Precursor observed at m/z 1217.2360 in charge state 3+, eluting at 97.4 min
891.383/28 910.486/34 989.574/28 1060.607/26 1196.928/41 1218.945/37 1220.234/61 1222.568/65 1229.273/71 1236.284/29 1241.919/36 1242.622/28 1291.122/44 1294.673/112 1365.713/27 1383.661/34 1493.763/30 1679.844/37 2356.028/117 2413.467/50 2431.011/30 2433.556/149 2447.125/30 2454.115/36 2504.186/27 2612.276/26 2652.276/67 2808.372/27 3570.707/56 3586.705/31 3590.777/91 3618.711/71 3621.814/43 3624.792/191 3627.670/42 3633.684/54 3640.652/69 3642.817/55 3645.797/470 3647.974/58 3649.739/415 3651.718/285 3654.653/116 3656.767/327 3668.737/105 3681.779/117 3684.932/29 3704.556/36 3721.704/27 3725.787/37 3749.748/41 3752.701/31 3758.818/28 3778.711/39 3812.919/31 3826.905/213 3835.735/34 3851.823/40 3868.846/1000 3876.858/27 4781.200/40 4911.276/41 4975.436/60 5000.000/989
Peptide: TSEGNTMGLM[+15.9949]YWQINDIWQAPTWSTIEYGLK
Conf.: low, 55%
Marked peaks: 891.38 [b9] | 910.49 [y8] | 1294.67 [y11] | 1365.71 [y12] | 1493.76 [y13] | 1679.84 [y14] | 2356.03 [b20] | 2612.28 [y21]

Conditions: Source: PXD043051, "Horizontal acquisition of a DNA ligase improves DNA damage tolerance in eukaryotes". Taxon: Adineta vaga. The sample: material: whole animal soluble protein extract. Proteins were cut into peptides with trypsin. Recorded on timsTOF Pro.